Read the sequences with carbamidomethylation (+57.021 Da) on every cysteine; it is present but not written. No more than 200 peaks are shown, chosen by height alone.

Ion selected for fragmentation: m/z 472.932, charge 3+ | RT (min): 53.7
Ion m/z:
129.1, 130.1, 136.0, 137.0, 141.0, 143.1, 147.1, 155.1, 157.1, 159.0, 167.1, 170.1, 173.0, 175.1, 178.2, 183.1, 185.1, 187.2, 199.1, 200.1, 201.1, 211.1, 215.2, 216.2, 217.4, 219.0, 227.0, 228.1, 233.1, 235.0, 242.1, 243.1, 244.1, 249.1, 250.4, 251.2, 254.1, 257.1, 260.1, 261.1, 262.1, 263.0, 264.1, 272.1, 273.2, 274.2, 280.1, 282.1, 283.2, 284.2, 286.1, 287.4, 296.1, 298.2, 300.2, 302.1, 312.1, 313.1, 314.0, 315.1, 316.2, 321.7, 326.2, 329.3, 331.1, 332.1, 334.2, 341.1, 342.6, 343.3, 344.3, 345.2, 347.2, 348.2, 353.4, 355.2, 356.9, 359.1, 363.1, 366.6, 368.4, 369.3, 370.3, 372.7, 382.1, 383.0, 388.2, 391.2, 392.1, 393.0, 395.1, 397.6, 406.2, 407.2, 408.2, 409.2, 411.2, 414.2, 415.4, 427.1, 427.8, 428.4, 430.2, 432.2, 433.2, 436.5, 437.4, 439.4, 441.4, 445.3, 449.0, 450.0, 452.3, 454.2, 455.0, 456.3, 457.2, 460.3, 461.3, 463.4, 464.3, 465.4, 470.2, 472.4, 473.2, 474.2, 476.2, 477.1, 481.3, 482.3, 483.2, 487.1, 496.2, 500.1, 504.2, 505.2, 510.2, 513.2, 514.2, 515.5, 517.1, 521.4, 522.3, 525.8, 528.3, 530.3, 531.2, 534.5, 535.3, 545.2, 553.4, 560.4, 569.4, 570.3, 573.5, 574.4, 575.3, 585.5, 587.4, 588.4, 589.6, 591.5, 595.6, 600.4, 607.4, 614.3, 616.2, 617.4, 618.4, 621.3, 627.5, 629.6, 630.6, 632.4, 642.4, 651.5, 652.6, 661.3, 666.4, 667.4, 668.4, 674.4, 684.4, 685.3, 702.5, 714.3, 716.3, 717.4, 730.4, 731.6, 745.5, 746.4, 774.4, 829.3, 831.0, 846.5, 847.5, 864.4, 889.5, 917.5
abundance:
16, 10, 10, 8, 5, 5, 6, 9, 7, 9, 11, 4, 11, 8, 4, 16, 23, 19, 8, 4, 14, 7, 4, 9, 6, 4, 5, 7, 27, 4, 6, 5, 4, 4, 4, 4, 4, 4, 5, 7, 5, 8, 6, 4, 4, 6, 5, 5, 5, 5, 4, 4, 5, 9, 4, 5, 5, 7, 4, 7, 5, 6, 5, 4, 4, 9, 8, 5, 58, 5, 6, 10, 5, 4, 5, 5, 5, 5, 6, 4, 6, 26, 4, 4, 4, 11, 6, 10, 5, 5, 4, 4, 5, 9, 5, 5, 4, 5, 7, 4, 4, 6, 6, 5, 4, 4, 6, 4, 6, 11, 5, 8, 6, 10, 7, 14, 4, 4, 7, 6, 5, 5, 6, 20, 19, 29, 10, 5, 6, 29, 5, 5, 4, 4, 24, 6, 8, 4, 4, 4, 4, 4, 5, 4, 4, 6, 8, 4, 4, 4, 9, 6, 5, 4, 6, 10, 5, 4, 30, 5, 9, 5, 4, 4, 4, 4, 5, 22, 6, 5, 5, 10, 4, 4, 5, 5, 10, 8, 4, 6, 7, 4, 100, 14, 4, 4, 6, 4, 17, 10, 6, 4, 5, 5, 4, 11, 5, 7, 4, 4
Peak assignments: 185.1 y_1 +R(+10), 298.2 y_2 +I, 369.3 y_3 +A, 482.3 y_4 +L, 553.4 y_5 +A, 668.4 y_6 +D, 201.1 b_2 +EA, 272.1 b_3 +A, 409.2 b_4 +H, 522.3 b_5 +L, 864.4 b_8 +LND, 167.1 y_1-H2O, 183.1 b_2-H2O, 391.2 b_4-H2O, 846.5 b_8-H2O, 173.0 a_2, 383.0 y_7-H2O^2 or y_10^3, 370.3 y_3 13C, 483.2 y_4 13C, 847.5 b_8-H2O 13C
Top hit: EAAHLLNDALAIR(+10)
Estimated probability: 99%
Alternative assignments: n/a
PTMs: a heavy SILAC label on R13 | Formula: C55[13C]6H103N15[15N]4O19 | Calculated mass: 1415.7760 Da | Backbone bonds with an ion: 10 of 12 | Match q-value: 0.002 | Neutral mass: 1415.774 Da | Order not fixed by the main ion series: E1-A2, L6-N7

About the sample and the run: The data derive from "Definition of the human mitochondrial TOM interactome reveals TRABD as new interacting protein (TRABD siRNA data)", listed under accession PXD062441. Derived from Homo sapiens. The sample: strain: HEK293 Flp-In T-REx; material: whole cell lysate; medium: SILAC DMEM high glucose with 10% dialyzed FBS; time: 72 h after siRNA transfection; silac mix: TRABD siRNA versus non-targeting siRNA. Proteins were digested with trypsin. MS/MS on Orbitrap Ascend, fragmentation by HCD. Low-resolution MS/MS; allow 0.5 m/z on fragment masses.